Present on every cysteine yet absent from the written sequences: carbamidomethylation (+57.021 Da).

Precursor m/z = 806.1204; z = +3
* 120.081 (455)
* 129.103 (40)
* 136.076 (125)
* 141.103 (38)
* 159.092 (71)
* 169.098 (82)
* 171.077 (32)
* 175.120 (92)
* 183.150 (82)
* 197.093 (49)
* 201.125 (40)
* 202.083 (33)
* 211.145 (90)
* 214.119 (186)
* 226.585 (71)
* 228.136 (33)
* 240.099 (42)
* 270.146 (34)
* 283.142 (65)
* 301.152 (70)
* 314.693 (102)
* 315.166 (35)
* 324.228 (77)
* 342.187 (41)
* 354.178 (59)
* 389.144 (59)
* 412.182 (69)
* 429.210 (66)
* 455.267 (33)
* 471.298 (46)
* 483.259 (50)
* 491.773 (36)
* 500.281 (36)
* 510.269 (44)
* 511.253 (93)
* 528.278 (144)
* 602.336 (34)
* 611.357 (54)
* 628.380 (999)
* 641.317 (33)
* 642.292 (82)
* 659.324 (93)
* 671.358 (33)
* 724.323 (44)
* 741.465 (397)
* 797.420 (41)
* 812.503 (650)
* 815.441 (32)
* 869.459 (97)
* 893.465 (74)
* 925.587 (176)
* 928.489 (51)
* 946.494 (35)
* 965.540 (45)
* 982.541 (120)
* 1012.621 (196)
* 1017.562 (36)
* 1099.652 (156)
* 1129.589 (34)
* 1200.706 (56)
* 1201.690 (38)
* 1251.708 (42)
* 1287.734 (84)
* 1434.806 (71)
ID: VNSAGVMPIIFSTSSLALPATLAR
Confidence in the match: confident, 99%
Molecular formula: C108H182N28O32S
Precursor error: +8.2 ppm
Share of listed intensity explained: 83%
Backbone bonds with an ion: 16 of 23
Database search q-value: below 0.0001
Stretches of unproven order: V1-N2, A4-G5, P8-I9, P19-A23
Peak assignments: 628.380 y6; 812.503 y8; 120.081 immonium F; 741.465 y7; 1012.621 y10; 214.119 b2; 925.587 y9; 1099.652 y11; 528.278 b6; 982.541 b10; 314.693 y6++; 869.459 b9; 659.324 b7; 511.253 b6-NH3; 175.120 y1; 211.145 PI internal; 1287.734 y13; 169.098 PA internal; 183.150 PI-CO internal; 642.292 b7-NH3; 324.228 PII internal; 1434.806 y14; 301.152 b3; 412.182 b5-NH3; 429.210 b5; 283.142 b3-H2O; 354.178 b4-H2O; 1200.706 y12; 611.357 y6-NH3; 197.093 b2-NH3; 471.298 PIIF internal; 510.269 b6-H2O; 342.187 MPI internal; 201.125 SL internal; 141.103 PA-CO internal; 500.281 a6; 315.166 SAGV internal; 270.146 PAT internal; 202.083 NS internal; 228.136 AGV internal; 455.267 MPII internal

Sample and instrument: Sample species: Arabidopsis thaliana. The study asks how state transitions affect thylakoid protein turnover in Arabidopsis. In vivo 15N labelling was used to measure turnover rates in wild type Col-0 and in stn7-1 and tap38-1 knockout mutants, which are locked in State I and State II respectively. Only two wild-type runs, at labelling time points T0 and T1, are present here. Conditions of this sample: strain: Col-0; genotype: wild type; treatment: 15N metabolic labelling. The peptides result from digestion with trypsin. Acquisition details: instrument Orbitrap Exploris 240, fragmentation HCD.